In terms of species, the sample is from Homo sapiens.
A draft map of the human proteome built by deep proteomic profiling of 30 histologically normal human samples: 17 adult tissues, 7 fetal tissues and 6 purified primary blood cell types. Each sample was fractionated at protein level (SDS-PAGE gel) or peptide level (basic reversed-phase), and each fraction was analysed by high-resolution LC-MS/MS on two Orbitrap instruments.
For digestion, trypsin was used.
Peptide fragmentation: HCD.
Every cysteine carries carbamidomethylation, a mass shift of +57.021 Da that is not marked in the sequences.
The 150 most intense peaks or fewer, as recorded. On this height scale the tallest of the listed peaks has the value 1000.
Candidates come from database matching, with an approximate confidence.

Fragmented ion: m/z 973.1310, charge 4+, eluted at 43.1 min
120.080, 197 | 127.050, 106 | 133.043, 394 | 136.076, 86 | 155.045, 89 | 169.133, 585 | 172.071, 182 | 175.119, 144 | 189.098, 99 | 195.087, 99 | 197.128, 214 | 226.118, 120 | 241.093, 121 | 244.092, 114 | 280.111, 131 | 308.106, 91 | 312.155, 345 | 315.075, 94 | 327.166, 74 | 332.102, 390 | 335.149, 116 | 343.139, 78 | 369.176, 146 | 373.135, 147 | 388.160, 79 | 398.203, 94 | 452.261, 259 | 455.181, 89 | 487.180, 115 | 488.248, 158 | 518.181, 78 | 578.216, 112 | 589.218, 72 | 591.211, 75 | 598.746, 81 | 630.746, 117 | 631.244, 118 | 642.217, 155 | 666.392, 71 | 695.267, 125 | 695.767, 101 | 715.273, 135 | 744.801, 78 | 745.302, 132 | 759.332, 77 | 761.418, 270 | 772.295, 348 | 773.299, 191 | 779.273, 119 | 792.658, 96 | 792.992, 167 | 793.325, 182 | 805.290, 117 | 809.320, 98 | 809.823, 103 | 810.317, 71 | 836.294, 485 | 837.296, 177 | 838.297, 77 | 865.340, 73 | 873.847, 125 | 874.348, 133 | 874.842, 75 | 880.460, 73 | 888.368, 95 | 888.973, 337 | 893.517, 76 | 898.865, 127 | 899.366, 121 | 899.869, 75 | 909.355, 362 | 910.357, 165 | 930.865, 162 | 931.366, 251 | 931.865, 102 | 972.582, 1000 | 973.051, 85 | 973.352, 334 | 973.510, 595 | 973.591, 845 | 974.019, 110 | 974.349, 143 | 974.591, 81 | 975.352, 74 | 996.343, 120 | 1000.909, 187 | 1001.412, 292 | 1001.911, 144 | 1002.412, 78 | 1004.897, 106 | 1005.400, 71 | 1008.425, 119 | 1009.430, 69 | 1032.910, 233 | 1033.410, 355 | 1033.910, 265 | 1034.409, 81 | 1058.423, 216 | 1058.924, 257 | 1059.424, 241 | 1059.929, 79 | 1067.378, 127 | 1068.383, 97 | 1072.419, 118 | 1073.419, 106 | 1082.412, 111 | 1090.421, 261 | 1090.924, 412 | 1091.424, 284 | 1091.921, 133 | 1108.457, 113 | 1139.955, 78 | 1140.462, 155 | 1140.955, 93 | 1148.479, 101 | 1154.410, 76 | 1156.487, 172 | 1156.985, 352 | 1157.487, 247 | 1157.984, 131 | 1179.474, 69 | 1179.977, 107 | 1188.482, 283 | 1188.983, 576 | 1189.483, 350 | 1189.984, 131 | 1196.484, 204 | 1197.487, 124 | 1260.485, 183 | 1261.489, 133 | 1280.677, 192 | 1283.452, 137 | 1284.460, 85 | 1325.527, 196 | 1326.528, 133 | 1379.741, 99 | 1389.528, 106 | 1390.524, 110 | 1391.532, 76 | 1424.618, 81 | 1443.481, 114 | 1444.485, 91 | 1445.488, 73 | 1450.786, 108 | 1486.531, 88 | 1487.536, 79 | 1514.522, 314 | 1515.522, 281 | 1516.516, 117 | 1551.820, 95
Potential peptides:
1. GNCFCYGHASECAPVDGFNEEVEGMVHGHCM(+15.99)CR (0.99)
Calculated monoisotopic mass: 3888.4724 Da
Mass error: +5.8 ppm
Intensity explained: 67%
Bond coverage: 23 of 32
Protein match: Laminin subunit beta-1 (LAMB1, P07942)
Taxon: Homo sapiens
Measured neutral mass: 3888.495 Da
What each peak is:
m/z 175.119: y(1)
m/z 335.149: y(2)
m/z 642.217: y(4)
m/z 779.273: y(5)
m/z 836.294: y(6)
m/z 487.180: y(7)^2
m/z 1072.419: y(8)
m/z 1260.485: y(10)
m/z 630.746: y(10)^2
m/z 1389.528: y(11)
m/z 695.267: y(11)^2
m/z 744.801: y(12)^2
m/z 809.320: y(13)^2
m/z 873.847: y(14)^2
m/z 930.865: y(15)^2
m/z 1032.910: y(17)^2
m/z 1090.421: y(18)^2
m/z 1188.482: y(20)^2
m/z 792.658: y(20)^3
m/z 172.071: b(2)
m/z 332.102: b(3)
m/z 996.343: b(8)
m/z 1067.378: b(9)
m/z 1154.410: b(10)
m/z 1283.452: b(11)
m/z 1443.481: b(12)
m/z 1514.522: b(13)
m/z 578.216: y(4)-64
m/z 715.273: y(5)-64
m/z 772.295: y(6)-64
m/z 909.355: y(7)-64
m/z 455.181: y(7)-64^2
m/z 1008.425: y(8)-64
m/z 1196.484: y(10)-64
m/z 598.746: y(10)-64^2
m/z 1325.527: y(11)-64
m/z 898.865: y(15)-64^2
m/z 1000.909: y(17)-64^2
m/z 1058.423: y(18)-64^2
m/z 1156.487: y(20)-64^2
m/z 1179.474: y(20)-18^2
m/z 155.045: b(2)-17
m/z 315.075: b(3)-17
m/z 1486.531: a(13)
m/z 312.155: internal-PVD
m/z 369.176: internal-PVDG
m/z 373.135: internal-NEE
m/z 518.181: internal-CYGH
m/z 120.080: immonium F
m/z 133.043: immonium C(cam)
m/z 136.076: immonium Y
m/z 631.244: y(10)^2 iso1
m/z 695.767: y(11)^2 iso1
m/z 745.302: y(12)^2 iso1
m/z 773.299: y(6)-64 iso1
m/z 792.992: y(20)^3 iso1
m/z 793.325: y(20)^3 iso2
m/z 809.823: y(13)^2 iso1
m/z 810.317: y(13)^2 iso2
m/z 837.296: y(6) iso1
m/z 838.297: y(6) iso2
m/z 874.348: y(14)^2 iso1
m/z 874.842: y(14)^2 iso2
m/z 899.366: y(15)-64^2 iso1
m/z 899.869: y(15)-64^2 iso2
m/z 910.357: y(7)-64 iso1
m/z 931.366: y(15)^2 iso1
m/z 931.865: y(15)^2 iso2
m/z 1001.412: y(17)-64^2 iso1
m/z 1001.911: y(17)-64^2 iso2
m/z 1002.412: y(17)-64^2 iso3
m/z 1009.430: y(8)-64 iso1
m/z 1033.410: y(17)^2 iso1
m/z 1033.910: y(17)^2 iso2
m/z 1034.409: y(17)^2 iso3
m/z 1058.924: y(18)-64^2 iso1
m/z 1059.424: y(18)-64^2 iso2
m/z 1059.929: y(18)-64^2 iso3
m/z 1068.383: b(9) iso1
m/z 1073.419: y(8) iso1
m/z 1090.924: y(18)^2 iso1
m/z 1091.424: y(18)^2 iso2
m/z 1091.921: y(18)^2 iso3
m/z 1156.985: y(20)-64^2 iso1
m/z 1157.487: y(20)-64^2 iso2
m/z 1157.984: y(20)-64^2 iso3
m/z 1179.977: y(20)-18^2 iso1
m/z 1188.983: y(20)^2 iso1
m/z 1189.483: y(20)^2 iso2
m/z 1189.984: y(20)^2 iso3
m/z 1197.487: y(10)-64 iso1
m/z 1261.489: y(10) iso1
m/z 1284.460: b(11) iso1
m/z 1326.528: y(11)-64 iso1
m/z 1390.524: y(11) iso1
m/z 1391.532: y(11) iso2
m/z 1444.485: b(12) iso1
m/z 1445.488: b(12) iso2
m/z 1487.536: a(13) iso1
m/z 1515.522: b(13) iso1
m/z 1516.516: b(13) iso2
Likely also present: GLPQTAVCNLNITLPAHK, charge 2, m/z 974.04; its peaks: y(4) 452.261, y(6) 666.392, y(8) 893.517, y(11) 1280.677, y(12) 1379.741, y(13) 1450.786, y(14) 1551.820